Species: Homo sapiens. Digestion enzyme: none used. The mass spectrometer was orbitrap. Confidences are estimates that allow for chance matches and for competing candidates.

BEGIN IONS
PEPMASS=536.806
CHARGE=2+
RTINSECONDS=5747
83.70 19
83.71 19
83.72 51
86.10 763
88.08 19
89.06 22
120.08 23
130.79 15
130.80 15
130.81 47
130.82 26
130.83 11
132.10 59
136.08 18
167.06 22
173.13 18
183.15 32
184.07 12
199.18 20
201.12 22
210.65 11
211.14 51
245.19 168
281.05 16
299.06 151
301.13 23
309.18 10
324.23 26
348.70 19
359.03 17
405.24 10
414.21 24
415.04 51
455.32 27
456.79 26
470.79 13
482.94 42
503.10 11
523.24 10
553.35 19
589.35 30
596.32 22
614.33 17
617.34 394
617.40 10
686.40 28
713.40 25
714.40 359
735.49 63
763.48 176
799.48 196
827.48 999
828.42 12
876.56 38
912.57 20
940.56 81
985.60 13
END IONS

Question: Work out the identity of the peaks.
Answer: imm(L/I) (86.10), y1 (132.10), imm(Y) (136.08), y2 (245.19), b2 (301.13), b3 (414.21), b5-H2O (596.32), b5 (614.33), b6 (713.40), b7 (828.42)

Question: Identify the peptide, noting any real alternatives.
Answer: YHISLVDLL, 99%

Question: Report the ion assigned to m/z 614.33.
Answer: m/z 614.33, ion b5, the first 5 residues (YHISL), charge 1+.